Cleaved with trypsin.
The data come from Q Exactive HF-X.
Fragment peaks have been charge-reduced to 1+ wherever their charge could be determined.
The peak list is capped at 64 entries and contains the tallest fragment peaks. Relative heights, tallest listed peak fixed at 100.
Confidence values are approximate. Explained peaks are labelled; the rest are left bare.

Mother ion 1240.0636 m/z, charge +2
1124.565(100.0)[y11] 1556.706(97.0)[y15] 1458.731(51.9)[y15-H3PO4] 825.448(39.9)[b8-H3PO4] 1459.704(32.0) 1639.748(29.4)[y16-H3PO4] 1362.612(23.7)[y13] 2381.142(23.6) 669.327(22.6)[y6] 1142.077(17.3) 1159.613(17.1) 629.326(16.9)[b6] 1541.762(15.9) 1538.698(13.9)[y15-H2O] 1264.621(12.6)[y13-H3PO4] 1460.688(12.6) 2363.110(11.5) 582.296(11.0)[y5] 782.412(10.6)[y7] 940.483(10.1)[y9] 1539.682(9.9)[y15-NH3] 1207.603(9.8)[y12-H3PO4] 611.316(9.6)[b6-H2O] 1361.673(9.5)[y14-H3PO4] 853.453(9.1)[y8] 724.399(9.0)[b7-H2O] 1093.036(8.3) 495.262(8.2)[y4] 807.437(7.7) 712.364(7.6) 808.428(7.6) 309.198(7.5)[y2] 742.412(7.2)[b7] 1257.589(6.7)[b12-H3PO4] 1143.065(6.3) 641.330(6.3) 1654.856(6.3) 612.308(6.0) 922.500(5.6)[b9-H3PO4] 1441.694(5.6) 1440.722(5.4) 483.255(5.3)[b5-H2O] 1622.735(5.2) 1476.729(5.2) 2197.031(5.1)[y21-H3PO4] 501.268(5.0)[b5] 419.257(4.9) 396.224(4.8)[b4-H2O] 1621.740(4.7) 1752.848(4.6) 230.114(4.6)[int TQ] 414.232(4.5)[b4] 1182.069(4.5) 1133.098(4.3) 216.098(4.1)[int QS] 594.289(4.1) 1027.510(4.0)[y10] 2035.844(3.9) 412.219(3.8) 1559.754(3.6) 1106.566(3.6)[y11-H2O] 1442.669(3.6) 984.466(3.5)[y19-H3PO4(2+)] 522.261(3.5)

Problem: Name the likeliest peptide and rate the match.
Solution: IATQSQIT(ph)PPGT(ph)PSSALSSGEQR(+6), 99%

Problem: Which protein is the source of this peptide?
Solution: Spindle and centriole-associated protein 1 (SPICE1, Q8N0Z3), residues 228 to 250.